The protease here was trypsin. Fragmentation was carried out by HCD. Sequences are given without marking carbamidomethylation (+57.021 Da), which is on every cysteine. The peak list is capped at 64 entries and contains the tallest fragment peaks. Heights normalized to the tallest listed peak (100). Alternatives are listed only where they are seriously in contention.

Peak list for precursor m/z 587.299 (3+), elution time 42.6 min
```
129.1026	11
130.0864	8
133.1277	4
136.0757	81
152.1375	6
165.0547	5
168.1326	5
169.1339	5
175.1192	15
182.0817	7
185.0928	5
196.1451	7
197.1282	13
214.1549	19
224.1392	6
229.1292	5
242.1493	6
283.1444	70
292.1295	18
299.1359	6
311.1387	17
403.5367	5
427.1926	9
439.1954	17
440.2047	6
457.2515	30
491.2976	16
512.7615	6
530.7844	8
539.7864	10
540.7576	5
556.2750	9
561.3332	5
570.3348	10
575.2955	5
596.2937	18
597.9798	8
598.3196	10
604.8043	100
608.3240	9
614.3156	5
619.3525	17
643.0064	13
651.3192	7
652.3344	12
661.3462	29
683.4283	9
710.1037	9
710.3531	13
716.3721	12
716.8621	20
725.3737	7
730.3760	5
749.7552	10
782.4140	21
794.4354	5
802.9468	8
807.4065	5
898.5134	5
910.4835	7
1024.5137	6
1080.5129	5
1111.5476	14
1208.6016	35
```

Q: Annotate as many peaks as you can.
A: 129.1026 y1-H2O+, 130.0864 y1-NH3+, 136.0757 Imm-Y, 185.0928 internal PS, 214.1549 internal QL-CO, 242.1493 internal QL, 283.1444 a2+, 292.1295 internal YQ, 299.1359 internal PSN, 311.1387 b2+, 427.1926 internal PSNQ, 439.1954 b3+, 491.2976 y4+, 512.7615 y8++, 556.2750 y9++, 596.2937 y10-NH3++, 604.8043 y10++, 619.3525 y5+, 652.3344 y11-H2O++, 661.3462 y11++, 716.3721 y12-H2O++, 716.8621 y12-NH3++, 725.3737 y12++, 782.4140 y6+, 1024.5137 y8+, 1111.5476 y9+, 1208.6016 y10+

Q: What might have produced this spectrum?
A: {"FYQLPSNQYQSTRK": 0.99}

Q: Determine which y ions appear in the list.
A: y4, y5, y6, y8, y9, y10, y11 and y12.

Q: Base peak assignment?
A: The identity of the m/z 604.8043 peak is y10++: the last 10 residues (PSNQYQSTRK), charge 2+.